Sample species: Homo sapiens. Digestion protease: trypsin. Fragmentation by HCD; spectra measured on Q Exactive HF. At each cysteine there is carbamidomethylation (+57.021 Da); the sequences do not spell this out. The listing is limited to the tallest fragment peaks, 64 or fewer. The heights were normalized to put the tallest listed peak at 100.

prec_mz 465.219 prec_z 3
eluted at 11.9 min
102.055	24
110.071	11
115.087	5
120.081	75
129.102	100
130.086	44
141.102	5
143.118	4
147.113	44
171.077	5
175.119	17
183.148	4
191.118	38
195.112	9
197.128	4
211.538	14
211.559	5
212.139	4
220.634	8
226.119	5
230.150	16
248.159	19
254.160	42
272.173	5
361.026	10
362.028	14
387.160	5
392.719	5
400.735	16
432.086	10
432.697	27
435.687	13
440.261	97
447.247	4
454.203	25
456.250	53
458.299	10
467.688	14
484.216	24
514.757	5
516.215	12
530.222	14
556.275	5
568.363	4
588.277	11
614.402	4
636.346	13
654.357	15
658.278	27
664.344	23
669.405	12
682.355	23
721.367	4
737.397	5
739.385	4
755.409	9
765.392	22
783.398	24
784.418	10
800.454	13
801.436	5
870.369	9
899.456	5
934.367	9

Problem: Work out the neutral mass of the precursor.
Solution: 1392.635 Da, i.e. (m/z − 1.00728) × 3.

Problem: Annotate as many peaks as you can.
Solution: {"y1 +R": 175.12, "y2 +P": 272.17, "y4 +PA": 440.26, "y4^2": 220.63, "y5 +K": 568.36, "y6 +T": 669.41, "y7^2 +N[Deamidated]": 392.72, "y8 +D": 899.46, "y9^2 +E": 514.76, "y10^2 +M[Oxidation]": 588.28, "y2-H2O": 254.16, "y10-CH4SO^2": 556.28, "a2": 191.12, "E immonium": 102.06, "F immonium": 120.08}

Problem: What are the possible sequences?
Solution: AFM[Oxidation]EDN[Deamidated]TKPAPR - 99%

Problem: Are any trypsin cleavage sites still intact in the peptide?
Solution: Missed sites: 0.

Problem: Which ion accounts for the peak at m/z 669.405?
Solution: The signal at m/z 669.405 corresponds to y6, namely the last 6 residues (TKPAPR), charge 1+.

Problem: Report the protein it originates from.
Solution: Olfactomedin-like protein 1 (OLFML1, Q6UWY5), residues 194 to 205.

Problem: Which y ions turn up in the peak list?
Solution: y1, y2, y4, y5, y6, y7, y8, y9 and y10.